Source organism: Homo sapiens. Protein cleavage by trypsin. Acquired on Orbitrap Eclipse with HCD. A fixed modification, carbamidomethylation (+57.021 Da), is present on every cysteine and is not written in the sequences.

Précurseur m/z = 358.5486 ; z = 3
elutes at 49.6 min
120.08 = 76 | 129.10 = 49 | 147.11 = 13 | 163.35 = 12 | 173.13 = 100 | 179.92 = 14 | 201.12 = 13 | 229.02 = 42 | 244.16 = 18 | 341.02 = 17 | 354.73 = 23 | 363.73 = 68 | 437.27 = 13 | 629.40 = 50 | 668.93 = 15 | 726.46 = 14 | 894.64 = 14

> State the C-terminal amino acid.
K, lysine.

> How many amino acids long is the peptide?
It contains 10 residues.

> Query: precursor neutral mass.
Subtract 1.00728 from the m/z and multiply the result by 3: 1072.624 Da.

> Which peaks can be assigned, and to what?
y1+ +K 147.11, y2+ +P 244.16, y6+ 629.40, y7+ +P 726.46, y7++ 363.73, y8++ +F 437.27, b2+ +SL 201.12, y1-H2O+ 129.10, y7-H2O++ 354.73, a2+ 173.13, Imm-F 120.08

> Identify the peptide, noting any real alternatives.
SLFPGSLKPK
ID confidence: secure, 99%
Other candidates: none in contention